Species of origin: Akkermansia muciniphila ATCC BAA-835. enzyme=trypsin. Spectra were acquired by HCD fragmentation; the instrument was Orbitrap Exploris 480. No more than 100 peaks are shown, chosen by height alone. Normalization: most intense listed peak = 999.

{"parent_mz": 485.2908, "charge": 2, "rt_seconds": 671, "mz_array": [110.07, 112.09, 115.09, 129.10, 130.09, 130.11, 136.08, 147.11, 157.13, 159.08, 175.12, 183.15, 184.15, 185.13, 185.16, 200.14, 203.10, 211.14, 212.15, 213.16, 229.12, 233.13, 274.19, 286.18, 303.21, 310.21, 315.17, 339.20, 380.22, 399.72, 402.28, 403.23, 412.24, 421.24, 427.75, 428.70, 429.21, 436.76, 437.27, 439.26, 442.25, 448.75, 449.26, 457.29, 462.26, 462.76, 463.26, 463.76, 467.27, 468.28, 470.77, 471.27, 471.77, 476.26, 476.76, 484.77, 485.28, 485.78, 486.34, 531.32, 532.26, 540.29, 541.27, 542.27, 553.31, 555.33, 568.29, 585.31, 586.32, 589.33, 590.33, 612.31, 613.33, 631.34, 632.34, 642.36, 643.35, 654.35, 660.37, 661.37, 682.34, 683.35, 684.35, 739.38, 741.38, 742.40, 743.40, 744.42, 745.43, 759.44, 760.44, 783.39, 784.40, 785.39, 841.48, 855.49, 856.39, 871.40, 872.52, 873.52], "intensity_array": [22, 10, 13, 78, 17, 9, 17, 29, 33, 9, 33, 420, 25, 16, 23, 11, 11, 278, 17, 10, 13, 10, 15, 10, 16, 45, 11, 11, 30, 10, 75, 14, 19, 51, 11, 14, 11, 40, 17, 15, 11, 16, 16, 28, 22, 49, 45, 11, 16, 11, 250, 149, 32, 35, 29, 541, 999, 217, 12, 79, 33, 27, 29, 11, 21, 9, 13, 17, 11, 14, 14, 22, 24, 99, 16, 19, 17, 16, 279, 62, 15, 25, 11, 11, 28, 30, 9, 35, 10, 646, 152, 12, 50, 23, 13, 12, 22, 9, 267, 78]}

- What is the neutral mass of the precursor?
  Applying (m/z − 1.00728) × 2 yields 968.567 Da.

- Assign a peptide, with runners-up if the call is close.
  PLVEEVRK
Confidence: secure

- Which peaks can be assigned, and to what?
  [(759.44, "y(6)"), (183.15, "a(2)"), (660.37, "y(5)"), (211.14, "b(2)"), (872.52, "y(7)"), (760.44, "y(6) isotope"), (531.32, "y(4)"), (129.10, "y(1)-H2O"), (873.52, "y(7) isotope"), (402.28, "y(3)"), (661.37, "y(5) isotope"), (421.24, "b(4)-H2O"), (310.21, "b(3)"), (436.76, "y(7) 2+"), (380.22, "y(6) 2+"), (147.11, "y(1)"), (184.15, "a(2) isotope"), (185.16, "int(LV-CO)"), (642.36, "y(5)-H2O"), (412.24, "b(7) 2+"), (437.27, "y(7) 2+ isotope"), (212.15, "b(2) isotope"), (130.09, "y(1)-NH3"), (303.21, "y(2)"), (439.26, "b(4)"), (403.23, "b(7)-H2O 2+"), (229.12, "int(VE)"), (568.29, "b(5)"), (855.49, "y(7)-NH3"), (112.09, "immonium R-NH3"), (213.16, "int(LV)"), (130.11, "y(1)-H2O isotope")]

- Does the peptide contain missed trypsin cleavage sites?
  Yes, 1; the enzyme did not cut after R7.

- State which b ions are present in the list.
  b2, b3, b4, b5 and b7.

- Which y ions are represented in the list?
  y1, y2, y3, y4, y5, y6 and y7.

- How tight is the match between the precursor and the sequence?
  Computed m/z 485.2900, giving +1.6 ppm error.